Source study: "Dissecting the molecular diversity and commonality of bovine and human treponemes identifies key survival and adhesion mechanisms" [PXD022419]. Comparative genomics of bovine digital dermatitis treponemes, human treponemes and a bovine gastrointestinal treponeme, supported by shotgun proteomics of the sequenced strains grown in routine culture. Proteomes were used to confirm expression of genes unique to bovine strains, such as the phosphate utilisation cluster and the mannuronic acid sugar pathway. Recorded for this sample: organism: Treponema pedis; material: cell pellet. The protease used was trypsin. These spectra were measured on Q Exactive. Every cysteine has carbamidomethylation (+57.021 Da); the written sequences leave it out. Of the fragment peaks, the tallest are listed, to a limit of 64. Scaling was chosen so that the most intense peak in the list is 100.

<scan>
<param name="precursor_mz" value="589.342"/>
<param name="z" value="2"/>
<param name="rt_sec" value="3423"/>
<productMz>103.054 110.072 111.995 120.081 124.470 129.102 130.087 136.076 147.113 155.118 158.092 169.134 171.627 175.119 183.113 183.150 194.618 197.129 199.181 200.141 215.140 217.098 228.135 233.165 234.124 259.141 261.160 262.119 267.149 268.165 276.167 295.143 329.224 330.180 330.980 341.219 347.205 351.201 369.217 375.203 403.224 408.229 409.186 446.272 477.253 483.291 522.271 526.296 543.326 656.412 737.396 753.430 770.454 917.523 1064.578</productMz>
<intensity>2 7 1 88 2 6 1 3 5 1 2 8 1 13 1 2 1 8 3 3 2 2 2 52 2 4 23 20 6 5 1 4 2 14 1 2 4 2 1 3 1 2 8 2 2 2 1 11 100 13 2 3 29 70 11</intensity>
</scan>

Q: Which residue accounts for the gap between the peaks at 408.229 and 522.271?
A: The separation is 114.042, consistent with asparagine (N) at residue mass 114.043.

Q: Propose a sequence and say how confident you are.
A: IFFNIPVATR (secure)

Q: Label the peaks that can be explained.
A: 120.081 (imm. F), 158.092 (y1-NH3), 169.134 (int(PV-CO)), 175.119 (y1), 197.129 (int(PV)), 200.141 (int(NI-CO)), 228.135 (int(NI)), 233.165 (a2), 234.124 (int(FN-CO)), 259.141 (y2-NH3), 261.160 (b2), 262.119 (int(FN)), 267.149 (int(FF-CO)), 268.165 (int(PVA)), 276.167 (y2), 295.143 (int(FF)), 330.180 (y3-NH3), 347.205 (y3), 369.217 (int(PVAT)), 375.203 (int(FNI)), 408.229 (b3), 409.186 (int(FFN)), 446.272 (y4), 522.271 (b4), 526.296 (y5-NH3), 543.326 (y5), 656.412 (y6), 753.430 (y7-NH3), 770.454 (y7), 917.523 (y8)

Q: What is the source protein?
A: Chemotaxis protein CheW (cheW-1, S6A3I6, Treponema pedis), residues 89 to 98.

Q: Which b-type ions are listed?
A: b2, b3 and b4.